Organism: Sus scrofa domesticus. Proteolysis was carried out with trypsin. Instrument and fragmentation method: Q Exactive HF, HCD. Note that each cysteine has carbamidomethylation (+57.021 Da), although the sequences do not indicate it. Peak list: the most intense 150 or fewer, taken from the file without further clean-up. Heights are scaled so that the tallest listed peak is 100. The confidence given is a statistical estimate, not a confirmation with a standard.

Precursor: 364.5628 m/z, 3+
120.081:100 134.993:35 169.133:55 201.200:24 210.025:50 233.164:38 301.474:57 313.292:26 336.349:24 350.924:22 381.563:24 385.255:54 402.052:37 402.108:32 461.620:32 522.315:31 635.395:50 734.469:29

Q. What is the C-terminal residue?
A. It is arginine (R).

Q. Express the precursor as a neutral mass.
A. By the relation M = (m/z − 1.00728) × 3, M is 1090.667 Da.

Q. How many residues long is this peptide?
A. 9 residues.

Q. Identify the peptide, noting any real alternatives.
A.
#1 LFPVLHPLR (secure)

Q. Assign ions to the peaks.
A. 385.255 -> y3, 522.315 -> y4, 635.395 -> y5, 734.469 -> y6, 233.164 -> a2, 120.081 -> immonium F

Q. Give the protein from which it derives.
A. L-fucose kinase (A0A8D0QM25), residues 492 to 500; the same sequence is also encoded elsewhere (other genes: 26).